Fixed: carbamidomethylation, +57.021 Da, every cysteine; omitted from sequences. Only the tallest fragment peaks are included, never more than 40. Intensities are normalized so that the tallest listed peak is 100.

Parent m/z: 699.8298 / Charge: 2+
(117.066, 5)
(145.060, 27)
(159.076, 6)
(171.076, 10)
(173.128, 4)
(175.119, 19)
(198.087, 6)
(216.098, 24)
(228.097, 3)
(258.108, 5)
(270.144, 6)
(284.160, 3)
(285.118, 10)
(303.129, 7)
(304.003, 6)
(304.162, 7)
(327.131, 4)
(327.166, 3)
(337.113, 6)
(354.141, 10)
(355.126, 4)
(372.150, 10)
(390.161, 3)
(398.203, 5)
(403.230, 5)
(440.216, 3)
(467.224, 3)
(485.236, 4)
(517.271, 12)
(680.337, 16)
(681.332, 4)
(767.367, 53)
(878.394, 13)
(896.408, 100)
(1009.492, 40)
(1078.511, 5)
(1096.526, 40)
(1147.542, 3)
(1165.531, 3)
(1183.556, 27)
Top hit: SGASSIESYNVER, probability 99%
Formula: C57H91N17O24; Theoretical neutral mass: 1397.6423 Da; From protein: Saccharopine dehydrogenase (LYS1, A0AAI8QG28); Protein's organism: Helicobacter cinaedi; Measured neutral mass: 1397.645 Da
Peak identities: a2 117.066; b2 145.060; int(AS) 159.076; y1 175.119; b3-H2O 198.087; b3 216.098; b4-H2O 285.118; b4 303.129; y2 304.162; b5-H2O 372.150; b5 390.161; y3 403.230; b6-H2O 485.236; y4 517.271; y5 680.337; y6 767.367; y7-H2O 878.394; y7 896.408; y8 1009.492; y9-H2O 1078.511; y9 1096.526; y10 1183.556

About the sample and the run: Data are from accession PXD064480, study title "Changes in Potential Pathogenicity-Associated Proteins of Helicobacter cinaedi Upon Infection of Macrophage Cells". The sample was prepared from Helicobacter cinaedi CCUG 18818 = ATCC BAA-847. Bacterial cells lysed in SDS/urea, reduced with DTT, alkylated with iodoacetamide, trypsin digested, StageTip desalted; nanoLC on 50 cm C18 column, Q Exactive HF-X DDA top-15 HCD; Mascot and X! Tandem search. Sample details: strain: ATCC BAA-847. Protease used: trypsin.